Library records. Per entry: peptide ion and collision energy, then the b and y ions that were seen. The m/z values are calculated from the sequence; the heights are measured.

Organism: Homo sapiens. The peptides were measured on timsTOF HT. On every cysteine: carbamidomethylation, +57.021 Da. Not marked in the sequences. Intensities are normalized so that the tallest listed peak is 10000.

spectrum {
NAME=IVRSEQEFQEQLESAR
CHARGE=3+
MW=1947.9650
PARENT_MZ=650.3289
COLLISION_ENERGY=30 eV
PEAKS
1) 333.188		5068 y3+
2) 554.275		5913 y9++
3) 575.315		2605 y5+
4) 623.807		2465 b10++
5) 703.373		10000 y6+
6) 832.416		2113 y7+
7) 842.437		4858 b7+
}

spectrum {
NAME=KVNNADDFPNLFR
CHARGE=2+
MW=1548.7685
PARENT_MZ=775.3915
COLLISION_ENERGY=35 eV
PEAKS
1) 642.321		4353 b6+
2) 646.367		8887 y5+
3) 757.348		3147 b7+
4) 793.436		4353 y6+
5) 908.462		10000 y7+
6) 1094.526		3889 y9+
7) 1322.612		3057 y11+
}

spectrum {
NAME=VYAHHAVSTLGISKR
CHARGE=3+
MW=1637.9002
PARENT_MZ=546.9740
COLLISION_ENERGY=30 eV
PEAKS
1) 334.176		3438 b3+
2) 337.221		7368 y6++
3) 389.703		6431 b7++
4) 390.246		4062 y3+
5) 433.219		2856 b8++
6) 471.235		1205 b4+
7) 503.330		2366 y4+
8) 560.352		10000 y5+
9) 568.796		4910 b11++
10) 584.844		8975 y11++
11) 608.294		2590 b5+
12) 673.436		2903 y6+
13) 679.331		2903 b6+
14) 688.891		7100 y13++
15) 770.423		4106 y14++
16) 774.483		2009 y7+
17) 778.399		2722 b7+
18) 861.515		2500 y8+
19) 865.432		3215 b8+
20) 960.584		3438 y9+
21) 966.479		2678 b9+
22) 1031.621		1697 y10+
}

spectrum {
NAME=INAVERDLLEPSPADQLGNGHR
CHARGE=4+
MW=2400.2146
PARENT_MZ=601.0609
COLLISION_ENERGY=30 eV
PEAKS
1) 228.134		10000 b2+
2) 483.242		7227 y4+
3) 532.765		8989 y10++
4) 540.264		6387 y5+
5) 624.808		5630 y12++
6) 653.348		8823 y6+
7) 753.402		9077 b14++
8) 967.470		5713 y9+
9) 1153.621		5796 b10+
10) 1248.608		3865 y12+
}

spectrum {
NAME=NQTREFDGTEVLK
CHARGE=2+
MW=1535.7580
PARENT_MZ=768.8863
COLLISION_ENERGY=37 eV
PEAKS
1) 260.197		10000 y2+
2) 359.265		4683 y3+
3) 629.300		6880 b5+
4) 1049.465		3699 b9+
5) 1178.507		2139 b10+
6) 1277.576		1908 b11+
7) 1390.660		2023 b12+
}

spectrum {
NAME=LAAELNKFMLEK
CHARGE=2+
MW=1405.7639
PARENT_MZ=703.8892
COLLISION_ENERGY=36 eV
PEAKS
1) 498.292		5391 b5+
2) 612.335		2522 b6+
3) 667.348		2610 y5+
4) 887.499		3740 b8+
5) 909.486		3652 y7+
6) 1022.570		7563 y8+
7) 1151.613		10000 y9+
8) 1222.650		3999 y10+
}

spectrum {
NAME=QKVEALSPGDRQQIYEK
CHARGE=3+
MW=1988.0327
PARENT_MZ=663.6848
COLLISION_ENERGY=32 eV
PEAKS
1) 356.229		6274 b3+
2) 719.376		4846 b13++
3) 752.891		4490 y13++
4) 756.425		2754 b7+
5) 817.413		10000 y14++
6) 866.947		3113 y15++
7) 964.521		3367 y7+
}

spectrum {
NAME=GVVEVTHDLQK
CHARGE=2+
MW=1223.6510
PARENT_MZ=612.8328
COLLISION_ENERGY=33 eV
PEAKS
1) 385.208		7881 b4+
2) 388.255		3882 y3+
3) 484.277		9531 b5+
4) 503.282		7646 y4+
5) 585.324		6353 b6+
6) 640.341		10000 y5+
7) 741.389		9766 y6+
8) 840.457		5410 y7+
9) 969.500		6943 y8+
10) 1068.568		4941 y9+
11) 1078.553		6353 b10+
}

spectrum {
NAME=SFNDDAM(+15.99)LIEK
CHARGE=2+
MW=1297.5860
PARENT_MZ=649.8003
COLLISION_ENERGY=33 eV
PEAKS
1) 349.151		1770 b3+
2) 389.239		2009 y3+
3) 464.178		3540 b4+
4) 502.324		1770 y4+
5) 579.205		4402 b5+
6) 649.359		10000 y5+
7) 720.396		2201 y6+
8) 835.423		2057 y7+
9) 950.450		2488 y8+
10) 1064.493		4067 y9+
}